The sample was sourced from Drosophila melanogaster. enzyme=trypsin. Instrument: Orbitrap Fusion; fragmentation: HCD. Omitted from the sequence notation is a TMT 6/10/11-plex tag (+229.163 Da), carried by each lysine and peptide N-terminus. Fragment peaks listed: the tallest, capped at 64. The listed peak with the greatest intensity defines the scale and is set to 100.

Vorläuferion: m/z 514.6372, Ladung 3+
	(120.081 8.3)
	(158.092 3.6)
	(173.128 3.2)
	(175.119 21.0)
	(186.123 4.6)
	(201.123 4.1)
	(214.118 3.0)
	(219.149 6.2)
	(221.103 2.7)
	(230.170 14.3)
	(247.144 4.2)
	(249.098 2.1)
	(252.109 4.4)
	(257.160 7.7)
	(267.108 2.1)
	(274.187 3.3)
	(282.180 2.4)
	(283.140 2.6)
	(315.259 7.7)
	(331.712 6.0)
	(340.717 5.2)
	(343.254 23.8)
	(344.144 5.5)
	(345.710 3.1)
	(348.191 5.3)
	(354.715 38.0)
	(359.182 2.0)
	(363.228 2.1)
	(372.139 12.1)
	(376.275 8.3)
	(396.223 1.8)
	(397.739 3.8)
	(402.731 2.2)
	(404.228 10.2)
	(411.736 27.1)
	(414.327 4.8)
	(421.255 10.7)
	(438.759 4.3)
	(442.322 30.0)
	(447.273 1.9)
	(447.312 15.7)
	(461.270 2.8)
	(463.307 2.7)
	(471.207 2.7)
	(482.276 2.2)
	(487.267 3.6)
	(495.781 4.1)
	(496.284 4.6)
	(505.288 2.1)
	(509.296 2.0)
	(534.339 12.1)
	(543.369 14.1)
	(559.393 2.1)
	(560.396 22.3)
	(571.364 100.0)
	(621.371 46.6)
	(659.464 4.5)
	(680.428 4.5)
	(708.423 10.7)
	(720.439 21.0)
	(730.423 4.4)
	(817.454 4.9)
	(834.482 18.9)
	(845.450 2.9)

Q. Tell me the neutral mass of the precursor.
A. 1540.890 Da, obtained as 3 × (m/z − 1.00728).

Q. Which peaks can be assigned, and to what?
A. 571.364: b(3)+ | 621.371: y(5)+ | 354.715: b(4)++ | 442.322: b(2)+ | 411.736: b(5)++ | 343.254: b(1)+ | 720.439: y(6)+ | 175.119: y(1)+ | 834.482: y(7)+ | 230.170: whole tag | 543.369: a(3)+ | 534.339: y(4)+ | 421.255: y(3)+ | 708.423: b(4)+ | 404.228: y(3)-NH3+ | 120.081: immonium F | 257.160: y(2)-NH3+ | 315.259: a(1)+ | 219.149: internal-FV-CO | 348.191: internal-SIF | 817.454: y(7)-NH3+ | 414.327: a(2)+ | 496.284: b(7)-H2O++ 13C | 186.123: internal-NV-CO | 680.428: a(4)+ | 252.109: internal-HN | 247.144: internal-FV | 495.781: b(7)-H2O++ | 201.123: internal-SI | 158.092: y(1)-NH3+ | 274.187: y(2)+ | 173.128: internal-SI-CO | 345.710: b(4)-H2O++ | 214.118: internal-NV | 461.270: b(6)++ | 402.731: b(5)-H2O++ | 267.108: internal-EH | 249.098: internal-EH-H2O

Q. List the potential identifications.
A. LVEHNVSIFVR (confidence 99%)

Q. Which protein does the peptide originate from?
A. ATP-citrate synthase (Q6AWP8), residues 370 to 380 (shared; other genes: 1).

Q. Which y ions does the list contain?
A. y1, y2, y3, y4, y5, y6 and y7.

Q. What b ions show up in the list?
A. b1, b2, b3, b4, b5 and b6.

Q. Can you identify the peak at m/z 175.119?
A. What appears at m/z 175.119 is y(1)+, namely the last residue (R), charge 1+.